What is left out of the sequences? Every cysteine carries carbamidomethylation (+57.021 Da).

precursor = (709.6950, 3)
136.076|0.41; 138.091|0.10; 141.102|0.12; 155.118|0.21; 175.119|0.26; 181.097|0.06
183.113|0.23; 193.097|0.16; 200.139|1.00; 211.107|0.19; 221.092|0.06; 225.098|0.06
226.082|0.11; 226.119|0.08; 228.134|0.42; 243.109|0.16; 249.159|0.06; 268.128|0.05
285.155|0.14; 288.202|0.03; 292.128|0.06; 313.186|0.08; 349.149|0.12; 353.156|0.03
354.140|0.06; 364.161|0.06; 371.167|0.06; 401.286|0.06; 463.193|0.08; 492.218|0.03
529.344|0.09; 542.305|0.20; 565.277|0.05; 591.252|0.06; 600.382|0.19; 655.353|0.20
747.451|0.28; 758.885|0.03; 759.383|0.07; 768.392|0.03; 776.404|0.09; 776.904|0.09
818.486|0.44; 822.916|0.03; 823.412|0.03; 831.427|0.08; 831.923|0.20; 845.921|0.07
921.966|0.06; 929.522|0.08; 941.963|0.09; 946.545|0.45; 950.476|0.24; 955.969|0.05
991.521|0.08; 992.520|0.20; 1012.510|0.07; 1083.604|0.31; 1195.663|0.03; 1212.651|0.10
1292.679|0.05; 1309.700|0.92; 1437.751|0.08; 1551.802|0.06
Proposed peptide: NLGYQNQPEHQAFAQLLR
Match probability: 99%
Modified residues: none
Chemical formula: C94H143N29O28
Precursor error: -1.2 ppm
Intensity explained: 81%
Backbone bonds with an ion: 15 of 17
From protein: Protein transport protein SEC23 (KK1_019844, A0A151U8Q8)
Species: Cajanus cajan
Order taken from the database: N1-L2, Y4-Q5
Labelled peaks:
200.139 a2
1309.700 y11
946.545 y8
818.486 y7
228.134 b2
136.076 immonium Y
1083.604 y9
747.451 y6
175.119 y1
950.476 y16^2
655.353 y11^2
542.305 y9^2
831.923 y14-NH3^2
600.382 y5
211.107 b2-NH3
193.097 GY-CO internal
243.109 QN internal
285.155 b3
349.149 GYQ internal
1212.651 y10
776.904 y13^2 M+1
529.344 y4
941.963 y16-NH3^2
776.404 y13^2
831.427 y14-H2O^2
226.119 QP internal
463.193 GYQN internal
1437.751 y12
929.522 y8-NH3
313.186 AQL internal
292.128 YQ internal
1551.802 y13
401.286 y3
364.161 PEH internal
921.966 y15^2
221.092 GY internal
371.167 QNQ internal
268.128 b3-NH3
1292.679 y11-NH3
288.202 y2
492.218 QPEH internal

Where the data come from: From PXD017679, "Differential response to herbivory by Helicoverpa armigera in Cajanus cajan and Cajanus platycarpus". Sample source (organism): Cajanus cajan. Experimental condition: material: leaf. Protein cleavage by trypsin. The mass spectrometer was Q Exactive HF.